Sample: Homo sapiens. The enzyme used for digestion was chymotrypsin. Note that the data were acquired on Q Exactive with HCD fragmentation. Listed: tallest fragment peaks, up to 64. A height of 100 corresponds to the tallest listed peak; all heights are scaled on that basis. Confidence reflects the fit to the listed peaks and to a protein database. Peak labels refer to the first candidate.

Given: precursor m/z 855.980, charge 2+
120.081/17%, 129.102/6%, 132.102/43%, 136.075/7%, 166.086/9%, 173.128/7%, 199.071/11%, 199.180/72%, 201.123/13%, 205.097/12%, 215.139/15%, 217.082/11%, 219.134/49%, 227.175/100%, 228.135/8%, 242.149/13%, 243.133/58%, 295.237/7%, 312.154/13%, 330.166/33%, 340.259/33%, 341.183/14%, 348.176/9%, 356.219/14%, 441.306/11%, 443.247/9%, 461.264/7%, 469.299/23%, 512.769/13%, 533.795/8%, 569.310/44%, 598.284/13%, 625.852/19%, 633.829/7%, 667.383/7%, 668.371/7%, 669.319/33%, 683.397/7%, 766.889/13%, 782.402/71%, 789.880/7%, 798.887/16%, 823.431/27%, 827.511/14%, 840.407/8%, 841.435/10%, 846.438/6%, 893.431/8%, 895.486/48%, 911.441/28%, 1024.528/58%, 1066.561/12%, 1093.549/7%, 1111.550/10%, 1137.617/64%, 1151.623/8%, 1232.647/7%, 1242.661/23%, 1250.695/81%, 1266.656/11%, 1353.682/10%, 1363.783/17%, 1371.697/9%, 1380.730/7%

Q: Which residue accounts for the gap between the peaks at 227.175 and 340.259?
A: The interval measures 113.084 and matches leucine or isoleucine (L/I), residue mass 113.084.

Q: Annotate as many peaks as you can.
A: y1 = 132.102 | int ES-18 = 199.071 | a2 = 199.180 | y2-18 = 201.123 | int LE-28 = 215.139 | int ES = 217.082 | y2 = 219.134 | b2 = 227.175 | int LE = 243.133 | y3-18 = 330.166 | b3 = 340.259 | int PDK = 341.183 | y3 = 348.176 | int ILE = 356.219 | a4 = 441.306 | y4-18 = 443.247 | y4 = 461.264 | b4 = 469.299 | b9^2+ = 533.795 | b10^2+ = 569.310 | int PDKQE = 598.284 | b11^2+ = 625.852 | int PDKQEA = 669.319 | b10 = 1137.617 | y11 = 1242.661 | b11 = 1250.695 | y12-18 = 1353.682 | b12 = 1363.783 | y12 = 1371.697

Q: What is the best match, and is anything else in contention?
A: LILEPDKQEALIESL
Estimated confidence: firm, 99%

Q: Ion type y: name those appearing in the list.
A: y1, y2, y3, y4, y11 and y12.

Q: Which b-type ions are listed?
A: b2, b3, b4, b9, b10, b11 and b12.